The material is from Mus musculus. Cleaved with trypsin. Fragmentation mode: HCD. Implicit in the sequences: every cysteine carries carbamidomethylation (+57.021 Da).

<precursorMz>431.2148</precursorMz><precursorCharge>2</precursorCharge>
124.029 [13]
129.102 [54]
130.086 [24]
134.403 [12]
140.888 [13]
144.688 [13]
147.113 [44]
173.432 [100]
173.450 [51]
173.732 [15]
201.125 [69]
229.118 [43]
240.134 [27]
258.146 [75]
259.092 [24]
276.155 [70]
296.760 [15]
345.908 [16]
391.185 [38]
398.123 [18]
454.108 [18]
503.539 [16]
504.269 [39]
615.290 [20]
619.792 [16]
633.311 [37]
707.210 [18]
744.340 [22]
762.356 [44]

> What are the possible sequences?
VEELDEK
Match confidence: 99%

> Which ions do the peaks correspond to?
m/z 129.102: y1-H2O
m/z 130.086: y1-NH3
m/z 147.113: y1
m/z 201.125: a2
m/z 229.118: b2
m/z 258.146: y2-H2O
m/z 259.092: int. EE
m/z 276.155: y2
m/z 391.185: y3
m/z 504.269: y4
m/z 615.290: y5-H2O
m/z 633.311: y5
m/z 744.340: y6-H2O
m/z 762.356: y6

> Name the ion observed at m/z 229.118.
The m/z 229.118 peak is b2, meaning the first 2 residues (VE), charge 1+.

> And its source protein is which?
Neuralized-like protein 4 (Neurl4, Q5NCX5), residues 962 to 968.

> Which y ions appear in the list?
y1, y2, y3, y4, y5 and y6.